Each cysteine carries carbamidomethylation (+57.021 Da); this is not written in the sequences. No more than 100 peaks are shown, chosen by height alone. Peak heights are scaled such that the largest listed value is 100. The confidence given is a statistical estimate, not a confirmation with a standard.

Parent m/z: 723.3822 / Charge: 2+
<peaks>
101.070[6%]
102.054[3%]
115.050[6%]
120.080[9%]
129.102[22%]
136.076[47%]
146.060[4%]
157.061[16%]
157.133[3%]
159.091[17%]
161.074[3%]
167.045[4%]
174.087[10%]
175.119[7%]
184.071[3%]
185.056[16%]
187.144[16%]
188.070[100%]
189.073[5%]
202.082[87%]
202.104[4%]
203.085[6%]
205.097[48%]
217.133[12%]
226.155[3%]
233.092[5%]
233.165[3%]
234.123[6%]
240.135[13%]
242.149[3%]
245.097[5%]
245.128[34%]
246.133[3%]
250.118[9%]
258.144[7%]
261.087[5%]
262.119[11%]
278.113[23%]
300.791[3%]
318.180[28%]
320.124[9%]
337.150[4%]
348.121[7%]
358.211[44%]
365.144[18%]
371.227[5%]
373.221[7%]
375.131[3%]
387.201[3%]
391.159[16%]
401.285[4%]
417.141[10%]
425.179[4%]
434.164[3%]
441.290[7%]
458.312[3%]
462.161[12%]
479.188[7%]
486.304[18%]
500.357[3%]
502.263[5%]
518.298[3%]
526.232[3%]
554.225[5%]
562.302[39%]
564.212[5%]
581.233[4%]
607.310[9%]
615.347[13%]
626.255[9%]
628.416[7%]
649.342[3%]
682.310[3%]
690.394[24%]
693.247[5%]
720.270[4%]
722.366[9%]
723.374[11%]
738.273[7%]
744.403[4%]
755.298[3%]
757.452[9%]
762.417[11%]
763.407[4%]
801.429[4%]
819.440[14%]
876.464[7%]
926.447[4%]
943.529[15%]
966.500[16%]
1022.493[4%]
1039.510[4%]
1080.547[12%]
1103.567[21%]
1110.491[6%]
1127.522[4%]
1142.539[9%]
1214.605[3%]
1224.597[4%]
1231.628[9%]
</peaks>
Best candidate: TLQCWEQVLLR (prob. 90%)
Mods: only the fixed ones; Precursor error: +0.1 ppm; Neutral mass: 1444.750 Da
Assignments:
101.070	imm. Q
102.054	imm. E
159.091	imm. W
175.119	y1
187.144	a2
401.285	y3
500.357	y4
607.310	y9-H2O²⁺
628.416	y5
757.452	y6
943.529	y7
1103.567	y8
1214.605	y9-NH3
1231.628	y9

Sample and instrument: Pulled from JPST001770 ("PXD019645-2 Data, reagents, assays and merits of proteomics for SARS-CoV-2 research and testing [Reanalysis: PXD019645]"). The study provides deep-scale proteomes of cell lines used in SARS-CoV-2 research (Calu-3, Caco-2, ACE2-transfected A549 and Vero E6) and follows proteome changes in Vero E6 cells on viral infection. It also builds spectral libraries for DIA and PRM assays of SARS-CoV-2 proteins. Cell line proteomes, deep-scale with peptide fractionation; LC-MS/MS on an Orbitrap Fusion Lumos; reanalysed with MaxQuant. The protein sample was treated with trypsin for digestion. Spectra from Orbitrap Fusion Lumos.